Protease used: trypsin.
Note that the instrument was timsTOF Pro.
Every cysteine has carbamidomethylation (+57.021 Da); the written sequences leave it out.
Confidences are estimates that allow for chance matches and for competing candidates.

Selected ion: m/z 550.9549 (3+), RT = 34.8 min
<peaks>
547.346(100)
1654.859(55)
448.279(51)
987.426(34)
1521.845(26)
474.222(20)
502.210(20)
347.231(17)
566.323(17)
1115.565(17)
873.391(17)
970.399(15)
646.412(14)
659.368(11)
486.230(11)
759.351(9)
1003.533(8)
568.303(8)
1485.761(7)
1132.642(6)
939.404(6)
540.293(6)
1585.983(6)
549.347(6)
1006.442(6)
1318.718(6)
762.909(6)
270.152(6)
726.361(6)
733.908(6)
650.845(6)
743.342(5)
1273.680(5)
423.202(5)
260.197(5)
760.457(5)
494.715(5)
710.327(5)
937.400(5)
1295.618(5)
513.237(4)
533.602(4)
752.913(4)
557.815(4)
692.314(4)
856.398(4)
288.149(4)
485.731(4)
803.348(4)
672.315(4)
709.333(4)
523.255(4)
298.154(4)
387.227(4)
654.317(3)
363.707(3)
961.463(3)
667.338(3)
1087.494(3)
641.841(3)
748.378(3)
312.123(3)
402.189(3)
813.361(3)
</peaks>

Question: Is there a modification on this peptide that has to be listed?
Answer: No, nothing to report.

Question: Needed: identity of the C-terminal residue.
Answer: Lysine, K.

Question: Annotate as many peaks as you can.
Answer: {"260.20": "y2 +LK", "347.23": "y3 +S", "448.28": "y4 +T", "547.35": "y5 +V", "646.41": "y6 +V", "760.46": "y7 +N", "1003.53": "y9 +EN", "566.32": "y10^2 +K", "659.37": "y11^2 +W", "557.82": "y10-17^2", "650.85": "y11-17^2", "502.21": "b4-18", "759.35": "b6-18", "873.39": "b7-18", "987.43": "b8-18", "494.72": "b8-17^2", "1087.49": "b9-17", "387.23": "internal VVTS", "486.23": "internal KENN"}

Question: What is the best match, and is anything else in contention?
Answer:
1. EGFWKENNVVTSLK [0.99]

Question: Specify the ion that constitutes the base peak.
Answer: The signal at m/z 547.346 is annotated y5: the last 5 residues (VTSLK), charge 1+.

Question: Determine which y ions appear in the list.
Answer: y2, y3, y4, y5, y6, y7, y9, y10 and y11.

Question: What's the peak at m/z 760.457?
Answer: mz=760.457; ion=y7; description=the last 7 residues (NVVTSLK), charge 1+

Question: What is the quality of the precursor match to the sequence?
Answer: Taking 550.9544 as the calculated m/z, the error equals +0.9 ppm.